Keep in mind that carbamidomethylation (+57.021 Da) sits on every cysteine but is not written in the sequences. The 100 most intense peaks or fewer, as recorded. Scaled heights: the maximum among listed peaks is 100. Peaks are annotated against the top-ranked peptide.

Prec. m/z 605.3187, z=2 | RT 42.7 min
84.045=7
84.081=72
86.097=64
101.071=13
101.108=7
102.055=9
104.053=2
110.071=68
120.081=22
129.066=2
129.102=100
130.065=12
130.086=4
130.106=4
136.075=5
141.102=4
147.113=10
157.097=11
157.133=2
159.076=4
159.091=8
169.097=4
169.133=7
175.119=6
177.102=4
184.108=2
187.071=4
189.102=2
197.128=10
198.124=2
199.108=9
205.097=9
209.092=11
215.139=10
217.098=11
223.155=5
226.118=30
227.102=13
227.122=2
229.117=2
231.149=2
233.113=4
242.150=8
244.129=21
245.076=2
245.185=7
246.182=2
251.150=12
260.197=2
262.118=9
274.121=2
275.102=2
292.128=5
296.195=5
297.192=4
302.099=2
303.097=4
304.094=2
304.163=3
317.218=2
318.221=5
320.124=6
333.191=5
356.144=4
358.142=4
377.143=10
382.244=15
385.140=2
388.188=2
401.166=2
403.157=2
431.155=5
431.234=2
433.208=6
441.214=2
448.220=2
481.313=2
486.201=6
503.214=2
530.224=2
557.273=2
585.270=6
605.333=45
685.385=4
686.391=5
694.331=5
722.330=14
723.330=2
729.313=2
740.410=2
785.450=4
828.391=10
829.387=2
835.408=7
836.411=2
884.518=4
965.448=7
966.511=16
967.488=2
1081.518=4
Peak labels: 245.185 y2; 382.244 y3; 481.313 y4; 740.410 y6; 966.511 y8; 244.129 b2; 828.391 b7; 965.448 b8; 226.118 b2-18; 227.102 b2-17; 292.128 b5-18(2+); 101.108 a1; 358.142 int PEM; 486.201 int PEMQ; 585.270 int PEMQV; 722.330 int PEMQVH; 84.045 E-18 immonium; 84.081 K-17 immonium; 86.097 L/I immonium; 101.071 Q immonium; 102.055 E immonium; 104.053 M immonium; 110.071 H immonium; 227.122 b2-18 isotope; 723.330 int PEMQVH isotope; 829.387 b7 isotope
Call: KDPEMQVHIL
How sure: confident
Mods: none; Chemical formula: C53H88N14O16S; Theoretical neutral mass: 1208.6223 Da; Matched intensity: 45%; Cleavages seen: 5 of 9; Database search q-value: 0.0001; Protein: Fructose-1,6-bisphosphatase 1 class 2 (glpX, P0A9C9); Location: 327-336; Organism: Escherichia coli; Neutral mass: 1208.623 Da

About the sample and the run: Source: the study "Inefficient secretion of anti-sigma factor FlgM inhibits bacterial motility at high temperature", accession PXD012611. Biological source: Escherichia coli. The sample: run type: fraction series; material: cells; pool: peptides of all growth temperatures (37°C and 42°C); extract: high pH reversed-phase peptide fraction. Digestion of the proteins employed trypsin. The mass spectrometer used for acquisition was Q Exactive.